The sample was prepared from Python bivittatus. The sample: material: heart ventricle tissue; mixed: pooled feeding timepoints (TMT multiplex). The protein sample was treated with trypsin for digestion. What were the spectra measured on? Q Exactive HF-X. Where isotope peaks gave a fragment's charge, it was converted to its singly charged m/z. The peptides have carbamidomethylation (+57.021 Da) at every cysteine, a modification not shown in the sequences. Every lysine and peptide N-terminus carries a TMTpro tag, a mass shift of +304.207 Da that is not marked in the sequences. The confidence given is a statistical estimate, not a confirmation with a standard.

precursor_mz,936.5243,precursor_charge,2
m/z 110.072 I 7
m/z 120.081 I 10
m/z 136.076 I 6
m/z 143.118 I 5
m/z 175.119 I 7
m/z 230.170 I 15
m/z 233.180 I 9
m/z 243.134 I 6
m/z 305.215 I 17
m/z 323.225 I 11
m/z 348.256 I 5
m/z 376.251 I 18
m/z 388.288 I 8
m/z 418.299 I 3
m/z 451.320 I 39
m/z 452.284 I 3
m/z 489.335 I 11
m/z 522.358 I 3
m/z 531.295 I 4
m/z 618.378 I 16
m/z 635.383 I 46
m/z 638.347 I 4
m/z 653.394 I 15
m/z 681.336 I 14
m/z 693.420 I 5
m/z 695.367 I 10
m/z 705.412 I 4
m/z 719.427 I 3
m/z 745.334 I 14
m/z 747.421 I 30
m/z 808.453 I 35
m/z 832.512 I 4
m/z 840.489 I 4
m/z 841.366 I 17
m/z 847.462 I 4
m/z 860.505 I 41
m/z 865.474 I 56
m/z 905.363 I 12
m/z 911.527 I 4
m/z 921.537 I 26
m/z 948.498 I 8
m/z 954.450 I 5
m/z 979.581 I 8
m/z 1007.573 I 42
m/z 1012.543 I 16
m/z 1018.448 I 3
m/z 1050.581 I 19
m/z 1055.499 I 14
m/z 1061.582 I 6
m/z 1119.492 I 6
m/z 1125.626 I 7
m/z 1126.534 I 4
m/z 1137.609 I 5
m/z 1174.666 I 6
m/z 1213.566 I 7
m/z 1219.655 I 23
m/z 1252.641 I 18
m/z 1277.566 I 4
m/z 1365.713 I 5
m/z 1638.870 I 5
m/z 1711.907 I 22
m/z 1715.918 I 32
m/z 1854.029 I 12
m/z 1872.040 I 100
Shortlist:
1. ALEELFPDW[Oxidation]K (0.90)
Modified residues: oxidation on W9
Chemical formula: C76[13C]14H136N14[15N]4O24
Monoisotopic mass: 1871.0326 Da
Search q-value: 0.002
Fragment annotation:
m/z 110.072 I 7 "unassigned"
m/z 120.081 I 10 "Imm-F"
m/z 136.076 I 6 "unassigned"
m/z 143.118 I 5 "unassigned"
m/z 175.119 I 7 "unassigned"
m/z 230.170 I 15 "unassigned"
m/z 233.180 I 9 "unassigned"
m/z 243.134 I 6 "unassigned"
m/z 305.215 I 17 "tag ion"
m/z 323.225 I 11 "unassigned"
m/z 348.256 I 5 "a1"
m/z 376.251 I 18 "b1"
m/z 388.288 I 8 "unassigned"
m/z 418.299 I 3 "unassigned"
m/z 451.320 I 39 "y1"
m/z 452.284 I 3 "unassigned"
m/z 489.335 I 11 "b2"
m/z 522.358 I 3 "unassigned"
m/z 531.295 I 4 "unassigned"
m/z 618.378 I 16 "b3"
m/z 635.383 I 46 "y2-H2O"
m/z 638.347 I 4 "unassigned"
m/z 653.394 I 15 "y2"
m/z 681.336 I 14 "unassigned"
m/z 693.420 I 5 "unassigned"
m/z 695.367 I 10 "unassigned"
m/z 705.412 I 4 "unassigned"
m/z 719.427 I 3 "a4"
m/z 745.334 I 14 "unassigned"
m/z 747.421 I 30 "b4"
m/z 808.453 I 35 "unassigned"
m/z 832.512 I 4 "a5"
m/z 840.489 I 4 "unassigned"
m/z 841.366 I 17 "unassigned"
m/z 847.462 I 4 "y4-H2O"
m/z 860.505 I 41 "b5"
m/z 865.474 I 56 "y4"
m/z 905.363 I 12 "unassigned"
m/z 911.527 I 4 "unassigned"
m/z 921.537 I 26 "unassigned"
m/z 948.498 I 8 "unassigned"
m/z 954.450 I 5 "unassigned"
m/z 979.581 I 8 "a6"
m/z 1007.573 I 42 "b6"
m/z 1012.543 I 16 "y5"
m/z 1018.448 I 3 "unassigned"
m/z 1050.581 I 19 "unassigned"
m/z 1055.499 I 14 "unassigned"
m/z 1061.582 I 6 "unassigned"
m/z 1119.492 I 6 "unassigned"
m/z 1125.626 I 7 "y6"
m/z 1126.534 I 4 "unassigned"
m/z 1137.609 I 5 "unassigned"
m/z 1174.666 I 6 "unassigned"
m/z 1213.566 I 7 "unassigned"
m/z 1219.655 I 23 "b8"
m/z 1252.641 I 18 "unassigned"
m/z 1277.566 I 4 "unassigned"
m/z 1365.713 I 5 "y8-H2O"
m/z 1638.870 I 5 "unassigned"
m/z 1711.907 I 22 "unassigned"
m/z 1715.918 I 32 "unassigned"
m/z 1854.029 I 12 "unassigned"
m/z 1872.040 I 100 "precursor"